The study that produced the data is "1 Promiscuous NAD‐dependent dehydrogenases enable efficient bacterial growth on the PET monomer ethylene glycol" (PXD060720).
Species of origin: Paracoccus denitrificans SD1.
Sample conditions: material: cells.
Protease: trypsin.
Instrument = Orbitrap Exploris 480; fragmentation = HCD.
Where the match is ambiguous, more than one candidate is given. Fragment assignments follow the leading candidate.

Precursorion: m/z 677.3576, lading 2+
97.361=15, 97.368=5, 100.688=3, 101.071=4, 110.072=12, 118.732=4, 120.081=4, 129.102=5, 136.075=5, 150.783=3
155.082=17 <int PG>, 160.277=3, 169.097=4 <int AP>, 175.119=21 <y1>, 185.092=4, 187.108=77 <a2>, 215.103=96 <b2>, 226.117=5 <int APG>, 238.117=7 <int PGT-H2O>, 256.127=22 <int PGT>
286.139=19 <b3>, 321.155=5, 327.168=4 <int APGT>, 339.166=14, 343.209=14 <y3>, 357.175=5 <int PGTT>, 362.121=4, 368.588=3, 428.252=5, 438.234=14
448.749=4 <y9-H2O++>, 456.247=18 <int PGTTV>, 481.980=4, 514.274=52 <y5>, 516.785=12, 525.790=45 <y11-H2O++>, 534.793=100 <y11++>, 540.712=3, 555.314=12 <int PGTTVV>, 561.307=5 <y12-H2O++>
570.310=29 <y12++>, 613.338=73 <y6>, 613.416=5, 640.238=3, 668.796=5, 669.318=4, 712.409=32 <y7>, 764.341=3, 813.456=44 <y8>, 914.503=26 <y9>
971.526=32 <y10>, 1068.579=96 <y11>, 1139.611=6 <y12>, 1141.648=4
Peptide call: DVAPGTTVVGNPAR [secure, 99%]
Mass error: -3.1 ppm | Share of listed intensity explained: 85% | Bond coverage: 10 of 13 | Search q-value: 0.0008 | Protein: Transferase hexapeptide repeat containing protein (Pden_1750, A1B2V3) | Taxon: Paracoccus denitrificans | Precursor neutral mass: 1352.701 Da | Order not fixed by the main ion series: D1-V2, G10-N11, P12-A13